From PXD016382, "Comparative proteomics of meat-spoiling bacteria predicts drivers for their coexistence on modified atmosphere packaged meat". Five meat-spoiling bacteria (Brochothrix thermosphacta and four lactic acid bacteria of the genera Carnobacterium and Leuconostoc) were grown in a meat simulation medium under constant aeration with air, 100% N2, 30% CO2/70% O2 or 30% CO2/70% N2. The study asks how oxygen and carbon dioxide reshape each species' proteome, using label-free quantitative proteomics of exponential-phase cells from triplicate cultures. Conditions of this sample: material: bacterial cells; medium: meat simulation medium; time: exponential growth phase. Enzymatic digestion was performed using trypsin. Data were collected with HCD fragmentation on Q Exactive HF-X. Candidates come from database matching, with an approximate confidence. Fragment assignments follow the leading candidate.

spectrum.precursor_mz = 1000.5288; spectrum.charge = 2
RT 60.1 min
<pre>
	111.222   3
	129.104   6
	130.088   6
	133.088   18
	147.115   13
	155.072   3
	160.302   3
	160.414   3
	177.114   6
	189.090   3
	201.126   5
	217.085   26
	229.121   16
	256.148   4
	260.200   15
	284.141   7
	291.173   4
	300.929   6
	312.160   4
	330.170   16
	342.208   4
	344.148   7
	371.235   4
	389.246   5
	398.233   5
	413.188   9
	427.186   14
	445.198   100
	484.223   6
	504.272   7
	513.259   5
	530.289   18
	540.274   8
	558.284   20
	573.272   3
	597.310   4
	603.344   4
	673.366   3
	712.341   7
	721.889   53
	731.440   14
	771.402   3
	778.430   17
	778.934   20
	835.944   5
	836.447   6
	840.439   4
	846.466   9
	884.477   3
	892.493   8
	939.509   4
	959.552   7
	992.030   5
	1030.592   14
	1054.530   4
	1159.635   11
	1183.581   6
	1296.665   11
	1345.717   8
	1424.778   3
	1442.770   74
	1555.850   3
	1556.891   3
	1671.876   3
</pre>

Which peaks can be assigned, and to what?
y1	147.115
y2	260.200
y3	389.246
y4	504.272
y5	603.344
y6	731.440
y7	846.466
y8	959.552
y9	1030.592
y10	1159.635
y11	1345.717
y11^2	673.366
y12	1442.770
y12^2	721.889
y13	1555.850
y13^2	778.430
y14^2	835.944
y15^2	892.493
b2	217.085
b3	330.170
b4	445.198
b5	558.284
y1-H2O	129.104
y1-NH3	130.088
y3-H2O	371.235
b3-H2O	312.160
b4-H2O	427.186
b5-H2O	540.274
a2	189.090
a5	530.289
internal DI-CO	201.126
internal DI	229.121
internal PW-CO	256.148
internal PW	284.141
internal IDL	342.208
internal DID	344.148
internal PWE	413.188
internal PWEA	484.223
internal PWEAL	597.310
internal PWEALD	712.341
y13^2 iso1	778.934
y14^2 iso1	836.447

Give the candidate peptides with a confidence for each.
TDIDLPWEALDKVDEIK (very high, 99%)

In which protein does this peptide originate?
S-adenosylmethionine synthase (metK, A0AB35G1F3, Leuconostoc gelidum), residues 366 to 382; the same sequence is also encoded elsewhere (other genes: 1).

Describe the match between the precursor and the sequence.
Error +14.0 ppm vs. calculated m/z 1000.5148.

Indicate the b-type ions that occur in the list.
b2, b3, b4 and b5.